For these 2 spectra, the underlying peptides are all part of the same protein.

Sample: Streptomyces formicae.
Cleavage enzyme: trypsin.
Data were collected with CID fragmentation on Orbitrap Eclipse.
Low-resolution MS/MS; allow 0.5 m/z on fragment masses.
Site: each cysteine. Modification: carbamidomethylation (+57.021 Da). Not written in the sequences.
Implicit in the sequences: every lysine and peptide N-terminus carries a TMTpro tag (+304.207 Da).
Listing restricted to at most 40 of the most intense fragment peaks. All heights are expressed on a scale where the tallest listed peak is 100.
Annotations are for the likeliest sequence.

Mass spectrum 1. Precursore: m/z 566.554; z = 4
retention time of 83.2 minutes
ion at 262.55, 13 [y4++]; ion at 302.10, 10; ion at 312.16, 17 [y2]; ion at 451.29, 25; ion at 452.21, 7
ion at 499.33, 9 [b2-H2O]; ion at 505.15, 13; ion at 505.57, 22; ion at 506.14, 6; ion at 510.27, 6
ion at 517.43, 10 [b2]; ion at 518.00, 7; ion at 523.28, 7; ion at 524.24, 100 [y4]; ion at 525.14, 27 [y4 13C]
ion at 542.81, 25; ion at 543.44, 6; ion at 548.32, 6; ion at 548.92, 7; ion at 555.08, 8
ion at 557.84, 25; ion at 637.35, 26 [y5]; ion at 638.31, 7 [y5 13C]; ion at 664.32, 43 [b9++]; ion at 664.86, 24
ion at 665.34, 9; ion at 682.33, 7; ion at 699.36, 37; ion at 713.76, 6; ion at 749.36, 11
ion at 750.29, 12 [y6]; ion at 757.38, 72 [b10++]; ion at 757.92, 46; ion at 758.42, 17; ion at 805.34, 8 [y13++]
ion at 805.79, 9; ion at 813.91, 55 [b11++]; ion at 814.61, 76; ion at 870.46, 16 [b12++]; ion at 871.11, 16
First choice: VLHGPFDEQWLIPDHR
Est. probability: 0.99
Runners-up: none found

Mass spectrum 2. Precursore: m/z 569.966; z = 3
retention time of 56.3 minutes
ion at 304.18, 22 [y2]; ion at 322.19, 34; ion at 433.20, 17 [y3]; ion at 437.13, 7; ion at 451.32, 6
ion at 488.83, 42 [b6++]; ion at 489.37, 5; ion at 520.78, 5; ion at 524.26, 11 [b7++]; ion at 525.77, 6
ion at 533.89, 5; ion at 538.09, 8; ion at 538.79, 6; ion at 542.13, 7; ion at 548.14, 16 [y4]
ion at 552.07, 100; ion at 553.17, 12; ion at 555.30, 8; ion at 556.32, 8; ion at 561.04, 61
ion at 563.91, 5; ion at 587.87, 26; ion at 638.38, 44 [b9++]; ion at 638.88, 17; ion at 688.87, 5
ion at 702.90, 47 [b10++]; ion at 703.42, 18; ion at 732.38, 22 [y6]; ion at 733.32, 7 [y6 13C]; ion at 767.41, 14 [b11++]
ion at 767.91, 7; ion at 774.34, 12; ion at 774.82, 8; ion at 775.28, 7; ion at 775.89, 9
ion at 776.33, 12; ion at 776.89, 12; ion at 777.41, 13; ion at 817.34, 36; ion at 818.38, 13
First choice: RGELTDALDEER
Est. probability: 0.90
Runners-up: none found

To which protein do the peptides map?
Type ISP restriction-modification enzyme LLaBIII C-terminal specificity domain-containing protein (KY5_1583, A0A291Q4F3).

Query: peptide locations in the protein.
VLHGPFDEQWLIPDHR (95-110), RGELTDALDEER (353-364).

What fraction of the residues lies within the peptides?
Covered residues: 28/404 (7%).